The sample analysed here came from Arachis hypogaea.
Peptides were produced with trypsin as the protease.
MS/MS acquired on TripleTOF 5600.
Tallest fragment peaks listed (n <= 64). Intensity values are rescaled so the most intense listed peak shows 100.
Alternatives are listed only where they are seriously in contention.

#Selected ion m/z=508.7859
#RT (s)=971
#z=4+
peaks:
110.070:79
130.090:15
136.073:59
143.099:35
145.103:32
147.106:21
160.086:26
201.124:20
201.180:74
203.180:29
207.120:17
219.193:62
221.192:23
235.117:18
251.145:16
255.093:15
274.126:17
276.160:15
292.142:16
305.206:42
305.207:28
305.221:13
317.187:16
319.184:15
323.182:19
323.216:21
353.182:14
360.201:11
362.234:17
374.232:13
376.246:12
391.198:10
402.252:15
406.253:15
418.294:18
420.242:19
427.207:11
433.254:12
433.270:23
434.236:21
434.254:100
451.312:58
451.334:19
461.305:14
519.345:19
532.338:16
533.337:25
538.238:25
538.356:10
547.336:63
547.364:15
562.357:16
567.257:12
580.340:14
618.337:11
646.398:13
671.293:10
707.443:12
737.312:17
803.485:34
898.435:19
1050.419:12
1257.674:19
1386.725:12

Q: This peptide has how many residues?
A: It has 13 residues.

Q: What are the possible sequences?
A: (itraq8)-ELVEYGPHPPTGK(itraq8)
Confidence: 99%

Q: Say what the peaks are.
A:
- 451.312: y1
- 803.485: y5
- 402.252: y5++
- 1257.674: y9
- 1386.725: y10
- 434.254: b1
- 547.336: b2
- 646.398: b3
- 406.253: a1
- 519.345: a2
- 353.182: int(PPTG)
- 110.070: H immonium
- 136.073: Y immonium
- 305.207: tag ion

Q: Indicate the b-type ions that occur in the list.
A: b1, b2 and b3.

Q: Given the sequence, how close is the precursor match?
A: Calc. m/z 508.7885, error -5.2 ppm.

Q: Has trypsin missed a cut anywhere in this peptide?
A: Zero.